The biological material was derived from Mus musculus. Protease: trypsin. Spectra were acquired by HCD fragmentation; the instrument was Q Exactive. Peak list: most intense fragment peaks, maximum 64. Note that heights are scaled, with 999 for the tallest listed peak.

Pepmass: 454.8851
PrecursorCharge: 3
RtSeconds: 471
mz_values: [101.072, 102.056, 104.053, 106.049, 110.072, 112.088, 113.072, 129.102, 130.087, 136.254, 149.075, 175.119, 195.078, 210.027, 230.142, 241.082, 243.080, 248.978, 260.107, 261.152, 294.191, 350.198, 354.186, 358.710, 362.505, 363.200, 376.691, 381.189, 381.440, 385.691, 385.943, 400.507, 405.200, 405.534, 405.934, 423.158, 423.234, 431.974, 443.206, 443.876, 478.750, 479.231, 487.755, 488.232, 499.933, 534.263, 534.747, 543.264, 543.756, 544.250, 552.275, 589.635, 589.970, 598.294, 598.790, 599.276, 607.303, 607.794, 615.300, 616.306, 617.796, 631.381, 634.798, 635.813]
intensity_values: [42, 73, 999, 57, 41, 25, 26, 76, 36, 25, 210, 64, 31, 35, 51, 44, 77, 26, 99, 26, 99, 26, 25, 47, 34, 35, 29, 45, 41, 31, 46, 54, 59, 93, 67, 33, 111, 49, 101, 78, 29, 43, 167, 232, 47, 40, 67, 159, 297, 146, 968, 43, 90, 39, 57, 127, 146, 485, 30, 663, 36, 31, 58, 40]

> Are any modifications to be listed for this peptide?
No, none to report.

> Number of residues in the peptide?
10 amino acid residues.

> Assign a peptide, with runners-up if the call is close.
MQEEEEQRRK, 99%

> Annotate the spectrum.
101.072: imm. Q; 102.056: imm. E; 104.053: imm. M; 112.088: imm. R-NH3; 129.102: y1-H2O; 130.087: y1-NH3; 243.080: b2-NH3; 260.107: b2; 294.191: y4++; 350.198: y5-NH3++; 358.710: y5++; 423.234: y6++; 478.750: y7-H2O++; 487.755: y7++; 552.275: y8++; 607.303: y9-H2O++; 607.794: y9-NH3++; 616.306: y9++

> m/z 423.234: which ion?
For m/z 423.234, the assignment is y6++: the last 6 residues (EEQRRK), charge 2+.

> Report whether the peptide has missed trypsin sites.
Count: 2. Location: after R8 and R9.

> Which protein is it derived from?
Espin (Espn, Q9ET47), residues 784 to 793 (shared; other genes: 1).

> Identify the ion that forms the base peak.
The identity of the m/z 104.053 peak is imm. M: the immonium ion of methionine.